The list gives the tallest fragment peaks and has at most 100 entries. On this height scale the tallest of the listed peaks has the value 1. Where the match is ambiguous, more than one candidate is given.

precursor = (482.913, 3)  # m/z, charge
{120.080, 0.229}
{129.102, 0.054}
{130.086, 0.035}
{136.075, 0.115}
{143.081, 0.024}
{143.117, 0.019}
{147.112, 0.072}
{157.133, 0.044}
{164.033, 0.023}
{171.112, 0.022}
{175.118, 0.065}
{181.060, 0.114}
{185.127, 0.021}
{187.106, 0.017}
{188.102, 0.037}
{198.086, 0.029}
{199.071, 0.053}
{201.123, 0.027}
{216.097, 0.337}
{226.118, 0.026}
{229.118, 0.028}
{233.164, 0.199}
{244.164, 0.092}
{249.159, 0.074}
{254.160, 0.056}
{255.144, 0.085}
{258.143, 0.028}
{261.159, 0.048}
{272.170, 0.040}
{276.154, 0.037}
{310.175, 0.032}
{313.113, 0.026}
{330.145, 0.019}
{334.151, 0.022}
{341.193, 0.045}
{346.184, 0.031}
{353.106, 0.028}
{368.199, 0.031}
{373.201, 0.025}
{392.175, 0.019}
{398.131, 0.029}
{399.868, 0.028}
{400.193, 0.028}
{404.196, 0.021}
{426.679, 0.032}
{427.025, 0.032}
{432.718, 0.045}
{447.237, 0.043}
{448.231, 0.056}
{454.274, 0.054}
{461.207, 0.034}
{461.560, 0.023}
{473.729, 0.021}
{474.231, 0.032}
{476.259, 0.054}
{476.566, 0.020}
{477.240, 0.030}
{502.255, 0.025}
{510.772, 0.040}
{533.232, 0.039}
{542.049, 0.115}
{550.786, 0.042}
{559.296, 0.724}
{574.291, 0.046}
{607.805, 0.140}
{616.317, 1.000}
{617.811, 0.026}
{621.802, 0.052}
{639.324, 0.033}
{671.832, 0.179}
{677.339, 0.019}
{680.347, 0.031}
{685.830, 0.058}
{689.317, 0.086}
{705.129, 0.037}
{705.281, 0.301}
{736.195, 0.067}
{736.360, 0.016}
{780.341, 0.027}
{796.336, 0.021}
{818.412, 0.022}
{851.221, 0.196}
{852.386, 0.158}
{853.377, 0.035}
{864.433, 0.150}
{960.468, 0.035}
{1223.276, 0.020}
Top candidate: SQNPRPQYGFPR
Probability: 0.99
Modifications: none; Elemental formula: C64H95N21O18; Monoisotopic mass: 1445.7164 Da; Share of listed intensity explained: 54%; Bond coverage: 9 of 11; Protein match: K Homology domain-containing protein (fubl-1, Q17936); Residues: 141-152; Observed mass: 1445.717 Da
Matched peaks:
175.118,y1 +R
272.170,y2 +P
476.259,y4 +GF
639.324,y5 +Y
864.433,y7 +PQ
432.718,y7^2+
510.772,y8^2+ +R
559.296,y9^2+ +P
373.201,y9^3+
616.317,y10^2+ +N
216.097,b2 +SQ
680.347,b6
254.160,y2-H2O
255.144,y2-NH3
502.255,y8-NH3^2+
550.786,y9-NH3^2+
607.805,y10-NH3^2+
671.832,y11-NH3^2+
198.086,b2-H2O
199.071,b2-NH3
313.113,b3-NH3
188.102,a2
477.240,precursor-NH3^3+
226.118,internal-PQ
120.080,imm. F
136.075,imm. Y

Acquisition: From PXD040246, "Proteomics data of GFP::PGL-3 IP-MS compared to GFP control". The specimen is from Caenorhabditis elegans. Sample details: material: embryos; treatment: heat stress (26 °C); extract: GFP-Trap immunoprecipitation. Digestion was done with trypsin. Instrument and fragmentation method: Orbitrap Exploris 480, HCD.